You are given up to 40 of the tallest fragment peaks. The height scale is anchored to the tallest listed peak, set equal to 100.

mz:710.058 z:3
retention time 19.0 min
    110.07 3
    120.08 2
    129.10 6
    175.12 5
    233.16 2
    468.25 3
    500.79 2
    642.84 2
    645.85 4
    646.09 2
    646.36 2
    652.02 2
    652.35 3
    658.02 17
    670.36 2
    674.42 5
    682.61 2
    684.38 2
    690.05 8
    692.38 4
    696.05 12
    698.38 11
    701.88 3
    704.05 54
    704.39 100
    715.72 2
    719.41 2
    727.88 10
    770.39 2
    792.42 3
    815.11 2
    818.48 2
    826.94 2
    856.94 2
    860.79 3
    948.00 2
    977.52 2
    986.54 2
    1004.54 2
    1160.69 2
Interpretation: FLREQGLRPQNDRVMLR
P(correct): 0.90
Not ruled out: none
PTMs: none
Formula: C91H154N32O25S
Calculated monoisotopic mass: 2127.1484 Da
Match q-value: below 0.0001
Organism: Akkermansia muciniphila
Neutral mass: 2127.152 Da
Order not shown by the fragments: F1-L7, P9-N11, R13-L16
Fragment matches: 120.08 immonium F, 175.12 y1, 233.16 a2, 500.79 b8++, 642.84 y10++, 670.36 b11++, 674.42 y5, 704.05 p-H2O+++, 704.39 p-NH3+++, 727.88 b12++, 977.52 b16++

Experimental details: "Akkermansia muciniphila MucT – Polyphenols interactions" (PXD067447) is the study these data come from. The sample originates from Akkermansia muciniphila ATCC BAA-835. The sample: strain: MucT (ATCC BAA-835); material: cells; medium: basal medium; treatment: vehicle control; time: 12 h. Protease used: trypsin. Instrument and fragmentation method: Orbitrap Exploris 480, HCD.